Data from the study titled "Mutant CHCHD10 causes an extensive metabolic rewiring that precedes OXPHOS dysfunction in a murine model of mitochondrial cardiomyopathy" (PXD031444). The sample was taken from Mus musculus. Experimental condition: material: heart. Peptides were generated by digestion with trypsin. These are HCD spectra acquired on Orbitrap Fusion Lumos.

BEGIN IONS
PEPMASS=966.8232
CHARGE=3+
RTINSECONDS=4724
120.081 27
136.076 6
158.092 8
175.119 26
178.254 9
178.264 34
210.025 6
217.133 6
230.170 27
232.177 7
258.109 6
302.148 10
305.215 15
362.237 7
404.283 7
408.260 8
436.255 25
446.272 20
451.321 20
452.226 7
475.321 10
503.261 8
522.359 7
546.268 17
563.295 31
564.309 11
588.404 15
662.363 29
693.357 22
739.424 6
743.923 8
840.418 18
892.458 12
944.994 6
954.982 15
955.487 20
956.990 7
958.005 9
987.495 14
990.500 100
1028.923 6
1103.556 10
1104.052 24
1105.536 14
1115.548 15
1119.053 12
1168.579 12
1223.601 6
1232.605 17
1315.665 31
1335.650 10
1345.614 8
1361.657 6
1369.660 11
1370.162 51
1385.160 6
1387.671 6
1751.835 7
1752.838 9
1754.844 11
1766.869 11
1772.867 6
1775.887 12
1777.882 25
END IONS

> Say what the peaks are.
y1 +R (175.12), y5 (563.30), y6 +V (662.36), y9 +AQE (990.50), y10 +D (1105.54), y12 +PL (1315.67), y17 2+ (892.46), y20 2+ +FFQ (1103.56), b1 +(tmtpro)-M (436.26), b2 +Q (564.31), b3 +E (693.36), b4 +F (840.42), b5 +F (987.50), b6 +Q (1115.55), b14 2+ (954.98), b17 2+ +AQE (1119.05), b18 2+ +V (1168.58), y1-NH3 (158.09), y3-NH3 (302.15), y5-NH3 (546.27), y17-NH3 (1766.87), y22-NH3 2+ (1223.60), a1 (408.26), QE internal (258.11), immonium F (120.08), cleaved tag (305.22), b14 2+ iso1 (955.49), y20 2+ iso1 (1104.05)

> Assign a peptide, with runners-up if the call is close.
(tmtpro)-MQEFFQPASGRPLDAQEVPFGSR [99%]

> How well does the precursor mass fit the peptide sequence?
Theory gives m/z 966.8224; the error is then +0.8 ppm.

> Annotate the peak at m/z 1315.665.
m/z 1315.665 corresponds to y12, i.e. the last 12 residues (PLDAQEVPFGSR), charge 1+.